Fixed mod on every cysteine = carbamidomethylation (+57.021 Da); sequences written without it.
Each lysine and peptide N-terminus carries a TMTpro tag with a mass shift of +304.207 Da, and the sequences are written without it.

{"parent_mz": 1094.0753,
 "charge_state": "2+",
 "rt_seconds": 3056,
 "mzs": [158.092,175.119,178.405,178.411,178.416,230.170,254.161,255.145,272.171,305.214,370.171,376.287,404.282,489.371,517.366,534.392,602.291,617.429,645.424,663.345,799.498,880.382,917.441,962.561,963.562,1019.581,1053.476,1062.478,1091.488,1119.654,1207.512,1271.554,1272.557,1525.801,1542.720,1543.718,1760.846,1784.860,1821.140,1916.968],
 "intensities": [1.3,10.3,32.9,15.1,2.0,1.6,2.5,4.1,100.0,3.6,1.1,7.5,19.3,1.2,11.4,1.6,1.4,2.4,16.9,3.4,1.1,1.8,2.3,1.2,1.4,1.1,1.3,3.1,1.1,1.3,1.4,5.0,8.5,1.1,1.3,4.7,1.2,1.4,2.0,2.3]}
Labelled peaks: 175.119 -> y1 | 272.171 -> y2 | 663.345 -> y5 | 1542.720 -> y13 | 404.282 -> b1 | 517.366 -> b2 | 645.424 -> b3 | 799.498 -> b5 | 962.561 -> b6 | 1019.581 -> b7 | 158.092 -> y1-NH3 | 254.161 -> y2-H2O | 255.145 -> y2-NH3 | 370.171 -> y3-NH3 | 376.287 -> a1 | 489.371 -> a2 | 617.429 -> a3 | 602.291 -> int. PGYGVQ | 305.214 -> tag ion | 963.562 -> b6 13C
Ranked matches:
  VIQPGYGVQYDYLDPR (99%)
Modifications: only the fixed ones
Elemental formula: C95[13C]7H152N22[15N]2O29
Error: +1.3 ppm
Intensity explained: 68%
Bond coverage: 9 of 15
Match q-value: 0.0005
Order not shown by the fragments: P4-G5, V8-D11, Y12-D14

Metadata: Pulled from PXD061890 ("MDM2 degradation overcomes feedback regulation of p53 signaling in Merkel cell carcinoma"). The biological source of the sample is Homo sapiens. Enzymatic digestion was performed using trypsin. The mass spectrometer used was Orbitrap Fusion Lumos, with HCD as the fragmentation method.